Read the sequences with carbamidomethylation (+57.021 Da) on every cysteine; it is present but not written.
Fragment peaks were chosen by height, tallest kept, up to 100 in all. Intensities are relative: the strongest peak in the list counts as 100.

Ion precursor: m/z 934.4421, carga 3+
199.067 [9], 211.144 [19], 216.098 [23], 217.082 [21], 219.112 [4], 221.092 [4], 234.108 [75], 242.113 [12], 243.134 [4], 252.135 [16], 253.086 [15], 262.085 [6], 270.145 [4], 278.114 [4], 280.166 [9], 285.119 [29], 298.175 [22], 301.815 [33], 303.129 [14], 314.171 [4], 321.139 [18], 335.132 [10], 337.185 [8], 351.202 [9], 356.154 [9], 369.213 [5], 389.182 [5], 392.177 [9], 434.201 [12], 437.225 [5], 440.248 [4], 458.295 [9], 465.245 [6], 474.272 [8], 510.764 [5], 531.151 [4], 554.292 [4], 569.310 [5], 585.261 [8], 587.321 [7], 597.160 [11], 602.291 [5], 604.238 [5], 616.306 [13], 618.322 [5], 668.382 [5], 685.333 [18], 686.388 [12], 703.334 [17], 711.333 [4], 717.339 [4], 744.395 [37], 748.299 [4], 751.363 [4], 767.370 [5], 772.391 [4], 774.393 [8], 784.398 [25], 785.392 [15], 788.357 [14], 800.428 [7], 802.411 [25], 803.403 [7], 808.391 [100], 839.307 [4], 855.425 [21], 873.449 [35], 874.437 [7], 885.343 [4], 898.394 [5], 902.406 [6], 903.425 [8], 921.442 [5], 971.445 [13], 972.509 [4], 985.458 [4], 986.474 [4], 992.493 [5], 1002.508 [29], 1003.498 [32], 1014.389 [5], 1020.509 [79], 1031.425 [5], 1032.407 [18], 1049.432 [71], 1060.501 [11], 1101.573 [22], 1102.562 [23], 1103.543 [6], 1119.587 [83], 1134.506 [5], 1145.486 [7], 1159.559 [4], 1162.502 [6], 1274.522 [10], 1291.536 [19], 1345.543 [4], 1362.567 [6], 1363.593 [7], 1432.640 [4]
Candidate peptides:
- VGYNPATVAFVPISGFNGDNM(+15.99)LEASTN: 90%
PTMs: oxidation on M21
Precursor mass error: +1.1 ppm
Cleavages seen: 10 of 26
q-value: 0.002
Neutral mass: 2800.304 Da
Specificity: one end was not made by the enzyme
Peak assignments: 1119.587 is b11 | 1020.509 is b10 | 234.108 is y2 | 1049.432 is y10-H2O | 873.449 is b9 | 1003.498 is b10-NH3 | 1002.508 is b10-H2O | 784.398 is b8-H2O | 802.411 is b8 | 216.098 is y2-H2O | 1102.562 is b11-NH3 | 298.175 is PIS internal | 1101.573 is b11-H2O | 855.425 is b9-H2O | 217.082 is y2-NH3 | 211.144 is PI internal | 685.333 is b7-H2O | 321.139 is y3 | 703.334 is b7 | 252.135 is PAT-H2O internal | 785.392 is b8-NH3 | 303.129 is y3-H2O | 616.306 is y6-H2O | 434.201 is b4 | 335.132 is GYN internal | 280.166 is PIS-H2O internal | 392.177 is y4 | 585.261 is b6-NH3 | 587.321 is PATVAF internal | 262.085 is NM(+15.99) internal | 602.291 is b6 | 369.213 is PATV internal | 440.248 is PATVA internal | 278.114 is YN internal | 717.339 is y7-CH4SO | 219.112 is AF internal | 243.134 is LE internal | 270.145 is PAT internal | 314.171 is LEA internal | 221.092 is GY internal

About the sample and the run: Species sampled: Sordaria macrospora. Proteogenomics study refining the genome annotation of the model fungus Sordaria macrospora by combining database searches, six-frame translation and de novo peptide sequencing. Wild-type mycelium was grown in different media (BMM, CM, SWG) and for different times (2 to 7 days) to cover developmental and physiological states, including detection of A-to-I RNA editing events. Proteolysis was carried out with trypsin.